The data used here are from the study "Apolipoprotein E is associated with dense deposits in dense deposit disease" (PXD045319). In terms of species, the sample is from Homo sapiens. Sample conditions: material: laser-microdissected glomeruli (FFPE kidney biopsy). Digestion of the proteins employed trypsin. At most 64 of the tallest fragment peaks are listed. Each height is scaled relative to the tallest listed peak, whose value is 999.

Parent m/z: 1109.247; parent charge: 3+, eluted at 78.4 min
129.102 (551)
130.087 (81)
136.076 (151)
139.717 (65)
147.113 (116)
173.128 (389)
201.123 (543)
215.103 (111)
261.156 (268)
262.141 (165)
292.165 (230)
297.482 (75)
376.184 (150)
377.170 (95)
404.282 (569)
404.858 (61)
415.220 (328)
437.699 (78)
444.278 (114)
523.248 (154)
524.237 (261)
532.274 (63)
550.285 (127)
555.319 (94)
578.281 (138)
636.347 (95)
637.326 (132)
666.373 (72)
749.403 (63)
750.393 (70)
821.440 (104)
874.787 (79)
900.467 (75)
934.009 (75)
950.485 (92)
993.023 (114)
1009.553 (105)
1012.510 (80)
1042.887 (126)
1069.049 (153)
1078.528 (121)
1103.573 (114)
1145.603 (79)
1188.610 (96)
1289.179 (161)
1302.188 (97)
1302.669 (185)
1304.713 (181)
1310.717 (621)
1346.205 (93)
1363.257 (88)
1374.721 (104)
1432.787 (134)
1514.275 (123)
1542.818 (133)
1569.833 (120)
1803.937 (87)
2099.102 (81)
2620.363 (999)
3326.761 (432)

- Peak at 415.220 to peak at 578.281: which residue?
  The two peaks differ by 163.061; this matches tyrosine (Y), residue mass 163.063.

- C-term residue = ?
  Lysine, symbol K.

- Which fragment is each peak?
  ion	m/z
y1 +K	147.113
y2 +N[+0.9840]	262.141
y3 +D	377.170
y4 +F	524.237
y5 +I	637.326
y6 +L	750.393
y7 +A	821.440
y8 +E	950.485
y9 +Q	1078.528
y11 +LI	1304.713
y12 +Q	1432.787
y13 +H	1569.833
y22	2620.363
y23 2+ +K	1374.721
b2 +SI	201.123
b4 +VD	415.220
b5 +Y	578.281
b10	1145.603
y1-H2O	129.102
y1-NH3	130.087
y22-NH3 2+	1302.188
a2	173.128
a5	550.285
precursor-NH3 3+	1103.573
internal VD	215.103
internal YK	292.165
Y immonium	136.076

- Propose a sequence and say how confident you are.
  SIVDYKPNLDLLEQQHQLIQEALIFDN[+0.9840]K
ID confidence: fairly high, 90%

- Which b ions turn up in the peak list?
  b2, b4, b5 and b10.

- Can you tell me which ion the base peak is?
  The signal at m/z 2620.363 is annotated y22: the last 22 residues (PNLDLLEQQHQLIQEALIFDNK), charge 1+.

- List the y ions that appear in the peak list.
  y1, y2, y3, y4, y5, y6, y7, y8, y9, y11, y12, y13, y22 and y23.

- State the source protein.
  Alpha-actinin-4 (ACTN4, O43707), residues 696 to 723.